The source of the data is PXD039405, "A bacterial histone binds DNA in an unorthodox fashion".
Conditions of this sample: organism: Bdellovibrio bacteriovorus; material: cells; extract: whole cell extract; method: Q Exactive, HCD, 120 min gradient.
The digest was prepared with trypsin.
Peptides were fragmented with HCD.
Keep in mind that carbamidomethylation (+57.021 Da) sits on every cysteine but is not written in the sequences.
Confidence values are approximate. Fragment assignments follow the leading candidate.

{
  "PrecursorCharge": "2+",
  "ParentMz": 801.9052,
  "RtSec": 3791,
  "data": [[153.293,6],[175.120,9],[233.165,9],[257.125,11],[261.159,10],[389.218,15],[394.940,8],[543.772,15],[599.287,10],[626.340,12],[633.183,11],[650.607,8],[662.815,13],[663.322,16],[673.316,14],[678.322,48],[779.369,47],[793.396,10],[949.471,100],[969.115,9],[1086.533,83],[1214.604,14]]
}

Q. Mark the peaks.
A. 175.12 y1; 233.17 a2; 257.13 internal QQ; 261.16 b2; 389.22 b3; 543.77 y9²⁺; 599.29 y10-NH3²⁺; 662.82 y11-H2O²⁺; 663.32 y11-NH3²⁺; 678.32 y5; 779.37 y6; 793.40 p-NH3²⁺; 949.47 y8; 1086.53 y9; 1214.60 y10

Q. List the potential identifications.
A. FLQQHGITPNYER (confidence 99%)

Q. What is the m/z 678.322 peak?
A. The ion at m/z 678.322 is y5, corresponding to the last 5 residues (PNYER), charge 1+.

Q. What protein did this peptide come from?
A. ATP-dependent zinc metalloprotease FtsH 1 (ftsH1, Q6MLS7, Bdellovibrio bacteriovorus), residues 92 to 104.